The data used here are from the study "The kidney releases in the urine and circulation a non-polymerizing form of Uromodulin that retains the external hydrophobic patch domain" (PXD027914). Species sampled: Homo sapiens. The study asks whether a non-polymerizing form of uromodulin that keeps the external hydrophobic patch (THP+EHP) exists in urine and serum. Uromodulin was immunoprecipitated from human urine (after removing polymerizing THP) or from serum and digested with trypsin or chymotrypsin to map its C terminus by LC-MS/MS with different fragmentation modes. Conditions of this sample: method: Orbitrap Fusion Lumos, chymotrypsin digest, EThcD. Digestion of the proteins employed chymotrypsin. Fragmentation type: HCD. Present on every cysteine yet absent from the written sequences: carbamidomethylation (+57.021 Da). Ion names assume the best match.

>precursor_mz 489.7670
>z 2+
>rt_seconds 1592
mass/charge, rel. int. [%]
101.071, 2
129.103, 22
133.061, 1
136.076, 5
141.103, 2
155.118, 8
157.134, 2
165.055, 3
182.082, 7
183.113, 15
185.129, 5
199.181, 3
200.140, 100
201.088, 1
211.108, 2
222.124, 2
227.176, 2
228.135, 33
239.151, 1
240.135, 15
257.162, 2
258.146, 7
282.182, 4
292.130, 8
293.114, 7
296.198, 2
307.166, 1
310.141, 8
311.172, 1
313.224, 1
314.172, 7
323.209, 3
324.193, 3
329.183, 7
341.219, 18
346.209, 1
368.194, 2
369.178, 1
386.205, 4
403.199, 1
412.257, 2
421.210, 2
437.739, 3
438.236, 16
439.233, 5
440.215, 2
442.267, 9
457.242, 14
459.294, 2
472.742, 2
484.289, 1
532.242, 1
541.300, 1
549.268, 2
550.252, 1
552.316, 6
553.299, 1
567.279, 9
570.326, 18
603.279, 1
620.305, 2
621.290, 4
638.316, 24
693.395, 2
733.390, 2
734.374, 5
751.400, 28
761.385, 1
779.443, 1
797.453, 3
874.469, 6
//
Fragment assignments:
- y1 +Y, 182.082
- y2 +Q, 310.141
- y3 +K, 438.236
- y4 +E, 567.279
- y5 +A, 638.316
- y6 +L, 751.400
- b2 +NL, 228.135
- b3 +L, 341.219
- b4 +A, 412.257
- b5 +E, 541.300
- b7 +KQ, 797.453
- y2-H2O, 292.130
- y2-NH3, 293.114
- y3-NH3, 421.210
- y4-H2O, 549.268
- y4-NH3, 550.252
- y5-H2O, 620.305
- y5-NH3, 621.290
- y6-H2O, 733.390
- y6-NH3, 734.374
- b2-NH3, 211.108
- b3-H2O, 323.209
- b3-NH3, 324.193
- b7-H2O, 779.443
- a2, 200.140
- a3, 313.224
- internal LA-CO, 157.134
- internal LA, 185.129
- internal LL-CO, 199.181
- internal AE, 201.088
- internal LL, 227.176
- internal EK-H2O, 240.135
- internal KQ, 257.162
- internal EK, 258.146
- internal AEK-H2O, 311.172
- internal LAE, 314.172
- internal AEK, 329.183
- internal EKQ-H2O, 368.194
- internal EKQ, 386.205
- internal LAEK, 442.267
- internal AEKQ, 457.242
- immonium Q, 101.071
- immonium Y, 136.076
Top hit: NLLAEKQY, 99%
Chemical formula: C44H71N11O14
Theoretical neutral mass: 977.5182 Da
Matched intensity: 76%
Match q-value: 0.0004
Precursor neutral mass: 977.519 Da
Termini: one end was not made by the enzyme
Order not shown by the fragments: N1-L2